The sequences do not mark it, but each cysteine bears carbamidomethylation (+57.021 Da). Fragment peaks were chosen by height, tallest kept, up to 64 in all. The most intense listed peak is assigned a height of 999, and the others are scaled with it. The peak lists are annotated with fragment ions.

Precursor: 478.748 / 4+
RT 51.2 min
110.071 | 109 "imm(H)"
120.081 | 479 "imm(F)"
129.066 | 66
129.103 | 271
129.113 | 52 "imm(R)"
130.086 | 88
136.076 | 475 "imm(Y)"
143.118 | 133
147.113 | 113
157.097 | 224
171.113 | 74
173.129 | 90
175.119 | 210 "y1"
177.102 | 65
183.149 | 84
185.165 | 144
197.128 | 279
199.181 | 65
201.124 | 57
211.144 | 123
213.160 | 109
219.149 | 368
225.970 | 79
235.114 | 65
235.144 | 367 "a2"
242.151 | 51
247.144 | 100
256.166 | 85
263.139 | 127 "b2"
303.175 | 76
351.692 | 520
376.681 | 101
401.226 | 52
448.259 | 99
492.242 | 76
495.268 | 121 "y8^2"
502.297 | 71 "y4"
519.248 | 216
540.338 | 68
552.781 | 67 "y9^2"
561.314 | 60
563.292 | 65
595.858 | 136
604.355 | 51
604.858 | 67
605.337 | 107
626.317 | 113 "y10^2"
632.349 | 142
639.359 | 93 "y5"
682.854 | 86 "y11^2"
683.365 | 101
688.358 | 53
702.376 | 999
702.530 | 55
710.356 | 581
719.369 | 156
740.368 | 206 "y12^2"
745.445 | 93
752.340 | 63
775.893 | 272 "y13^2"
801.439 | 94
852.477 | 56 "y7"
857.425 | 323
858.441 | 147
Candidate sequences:
- VYVADLFDHNVHVLDR | 99%
Mods: none | Explained intensity: 29% | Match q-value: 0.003 | Measured neutral mass: 1910.963 Da | Termini: one end was not made by the enzyme | Residues whose order the peaks leave open: V1-Y2, N10-V11, V13-D15

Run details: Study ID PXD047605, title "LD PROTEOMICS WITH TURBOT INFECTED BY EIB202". Source species: Scophthalmus maximus. Recorded for this sample: material: liver lipid droplets; time: 48 hours post-injection; treatment: PBS injection (control). The protein sample was treated with trypsin for digestion. Mass spectrometer: Q Exactive HF. Fragmentation method: HCD.